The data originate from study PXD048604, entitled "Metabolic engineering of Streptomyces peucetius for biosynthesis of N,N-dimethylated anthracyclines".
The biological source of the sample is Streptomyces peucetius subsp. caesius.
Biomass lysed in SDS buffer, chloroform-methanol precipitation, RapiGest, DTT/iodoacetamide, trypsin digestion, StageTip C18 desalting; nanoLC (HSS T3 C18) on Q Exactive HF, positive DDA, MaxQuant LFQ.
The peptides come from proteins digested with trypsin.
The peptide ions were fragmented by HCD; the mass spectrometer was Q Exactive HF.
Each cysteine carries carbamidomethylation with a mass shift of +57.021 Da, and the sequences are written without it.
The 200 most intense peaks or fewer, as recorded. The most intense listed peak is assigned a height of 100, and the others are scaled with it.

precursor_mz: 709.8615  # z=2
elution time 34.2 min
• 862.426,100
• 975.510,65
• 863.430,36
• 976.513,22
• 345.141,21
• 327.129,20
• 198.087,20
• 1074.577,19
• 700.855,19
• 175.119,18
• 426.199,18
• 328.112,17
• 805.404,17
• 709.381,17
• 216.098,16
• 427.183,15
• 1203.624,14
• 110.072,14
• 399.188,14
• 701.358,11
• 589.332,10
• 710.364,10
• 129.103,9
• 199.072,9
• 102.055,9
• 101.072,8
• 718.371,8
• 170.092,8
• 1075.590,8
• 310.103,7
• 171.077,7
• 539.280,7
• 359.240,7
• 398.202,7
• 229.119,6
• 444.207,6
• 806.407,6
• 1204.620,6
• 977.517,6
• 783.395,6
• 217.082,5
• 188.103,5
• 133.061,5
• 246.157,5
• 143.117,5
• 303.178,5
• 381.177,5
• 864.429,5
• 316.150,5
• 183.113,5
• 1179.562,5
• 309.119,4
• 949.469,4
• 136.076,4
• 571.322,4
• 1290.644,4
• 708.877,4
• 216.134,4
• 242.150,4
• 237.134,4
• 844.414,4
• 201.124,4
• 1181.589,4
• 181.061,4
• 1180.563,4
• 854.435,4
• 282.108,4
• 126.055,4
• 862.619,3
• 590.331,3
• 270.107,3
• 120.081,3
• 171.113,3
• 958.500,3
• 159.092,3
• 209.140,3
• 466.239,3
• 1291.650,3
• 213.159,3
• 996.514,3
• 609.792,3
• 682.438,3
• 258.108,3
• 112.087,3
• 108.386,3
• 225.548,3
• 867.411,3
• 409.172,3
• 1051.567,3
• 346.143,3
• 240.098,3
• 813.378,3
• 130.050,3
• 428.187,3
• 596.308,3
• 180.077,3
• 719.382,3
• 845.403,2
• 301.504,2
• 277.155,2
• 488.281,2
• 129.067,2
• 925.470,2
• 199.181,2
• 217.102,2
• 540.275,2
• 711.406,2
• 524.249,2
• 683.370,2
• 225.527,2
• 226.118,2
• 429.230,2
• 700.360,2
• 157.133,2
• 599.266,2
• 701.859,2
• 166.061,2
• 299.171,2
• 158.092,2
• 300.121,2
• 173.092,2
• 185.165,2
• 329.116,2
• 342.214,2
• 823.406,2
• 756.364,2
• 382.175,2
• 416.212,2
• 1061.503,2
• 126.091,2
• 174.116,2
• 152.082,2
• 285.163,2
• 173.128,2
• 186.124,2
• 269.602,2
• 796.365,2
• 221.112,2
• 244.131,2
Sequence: QSEVLGSETELAR
Confidence: 99%
Elemental formula: C58H99N17O24
Error: +2.5 ppm
Matched intensity: 67%
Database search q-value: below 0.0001
Measured neutral mass: 1417.708 Da
Order taken from the database: none
Fragment ions: y1 +R (175.119) | y2 +A (246.157) | y3 +L (359.240) | y4 +E (488.281) | y5 +T (589.332) | y6 +E (718.371) | y7 +S (805.404) | y8 +G (862.426) | y9 +L (975.510) | y10 +V (1074.577) | y11 +E (1203.624) | y12 +S (1290.644) | b2 +QS (216.098) | b3 +E (345.141) | b4 +V (444.207) | y1-NH3 (158.092) | y3-NH3 (342.214) | y5-H2O (571.322) | y6-H2O (700.360) | y8-H2O (844.414) | y8-NH3 (845.403) | b2-H2O (198.087) | b2-NH3 (199.072) | b3-H2O (327.129) | b3-NH3 (328.112) | b4-H2O (426.199) | b4-NH3 (427.183) | b5-H2O (539.280) | b6-H2O (596.308) | a1 (101.072) | a2 (188.103) | a4 (416.212) | parent-H2O^2 (700.855) | internal LG-CO (143.117) | internal LG (171.113) | internal VL-CO (185.165) | internal EV-CO (201.124) | internal VL (213.159) | internal SE (217.082) | internal EV (229.119) | internal SEV (316.150) | imm E (102.055) | imm R-NH3 (112.087) | b2+i (217.102) | b3-NH3+i (329.116) | b3+i (346.143) | b4-NH3+i (428.187) | y5+i (590.331) | parent-H2O^2+i (701.358) | parent-H2O^2+2i (701.859) | y7+i (806.407) | y8+i (863.430) | y8+2i (864.429) | y9+i (976.513) | y9+2i (977.517) | y11+i (1204.620) | y12+i (1291.650)